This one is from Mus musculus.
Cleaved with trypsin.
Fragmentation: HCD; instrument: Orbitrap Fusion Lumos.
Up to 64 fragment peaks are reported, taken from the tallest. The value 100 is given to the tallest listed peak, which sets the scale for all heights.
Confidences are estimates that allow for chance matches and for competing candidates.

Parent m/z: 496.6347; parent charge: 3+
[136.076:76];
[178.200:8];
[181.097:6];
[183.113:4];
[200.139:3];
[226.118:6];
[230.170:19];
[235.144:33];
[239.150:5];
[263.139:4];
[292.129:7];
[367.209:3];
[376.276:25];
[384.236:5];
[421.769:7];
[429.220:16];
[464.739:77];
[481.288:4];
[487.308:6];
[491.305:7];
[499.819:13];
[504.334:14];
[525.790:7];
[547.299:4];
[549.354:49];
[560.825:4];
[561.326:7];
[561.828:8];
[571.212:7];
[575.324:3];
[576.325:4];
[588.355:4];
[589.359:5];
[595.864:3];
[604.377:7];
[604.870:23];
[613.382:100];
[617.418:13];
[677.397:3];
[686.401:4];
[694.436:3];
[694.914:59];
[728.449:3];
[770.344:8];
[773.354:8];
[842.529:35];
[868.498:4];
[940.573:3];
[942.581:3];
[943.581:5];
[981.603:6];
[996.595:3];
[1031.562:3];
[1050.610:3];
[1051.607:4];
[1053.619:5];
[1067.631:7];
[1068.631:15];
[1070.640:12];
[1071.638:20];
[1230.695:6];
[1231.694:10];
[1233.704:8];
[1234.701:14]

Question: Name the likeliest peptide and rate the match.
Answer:
* VYQVRPQLQK(+229.16) - 0.99

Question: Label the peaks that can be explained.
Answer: 376.276: y1 | 504.334: y2 | 617.418: y3 | 842.529: y5 | 421.769: y5++ | 499.819: y6++ | 549.354: y7++ | 613.382: y8++ | 694.914: y9++ | 263.139: b2 | 487.308: y2-NH3 | 728.449: y4-NH3 | 981.603: y6-NH3 | 491.305: y6-NH3++ | 604.870: y8-NH3++ | 686.401: y9-NH3++ | 235.144: a2 | 226.118: PQ internal | 292.129: YQ internal | 384.236: QVR internal | 481.288: QVRP internal | 547.299: YQVR internal | 136.076: Imm-Y | 230.170: cleaved tag

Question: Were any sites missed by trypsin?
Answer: Count: 0.